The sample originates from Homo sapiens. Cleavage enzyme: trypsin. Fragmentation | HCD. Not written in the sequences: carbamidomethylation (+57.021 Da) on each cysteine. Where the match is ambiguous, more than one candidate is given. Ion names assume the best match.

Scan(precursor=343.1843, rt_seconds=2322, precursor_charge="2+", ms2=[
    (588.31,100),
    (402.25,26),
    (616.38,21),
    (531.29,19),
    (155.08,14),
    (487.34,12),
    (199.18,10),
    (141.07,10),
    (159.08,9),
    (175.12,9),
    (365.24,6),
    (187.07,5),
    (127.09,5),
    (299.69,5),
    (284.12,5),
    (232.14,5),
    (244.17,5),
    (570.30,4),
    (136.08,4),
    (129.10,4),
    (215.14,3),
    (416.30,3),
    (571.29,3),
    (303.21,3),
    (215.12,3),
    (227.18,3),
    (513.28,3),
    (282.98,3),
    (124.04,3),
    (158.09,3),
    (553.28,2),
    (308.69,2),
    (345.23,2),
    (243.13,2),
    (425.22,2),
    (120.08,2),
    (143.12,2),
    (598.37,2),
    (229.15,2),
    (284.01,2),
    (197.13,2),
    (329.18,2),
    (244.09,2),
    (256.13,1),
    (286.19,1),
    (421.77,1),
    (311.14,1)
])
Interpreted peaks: a2 at 127.09, b2 at 155.08, y1-NH3 at 158.09, int(GE-CO) at 159.08, y1 at 175.12, int(GE) at 187.07, y2 at 232.14, int(GEG) at 244.09, a3 at 256.13, b3 at 284.12, y3 at 345.23, y4 at 402.25, y5-H2O at 513.28, y5 at 531.29, y6-H2O at 570.30, y6 at 588.31
Candidate: PGEGIGR, 50%; alternatively PGEGLGR, 50%
The sequence fits with Ile and with Leu.
Precursor neutral mass: 684.354 Da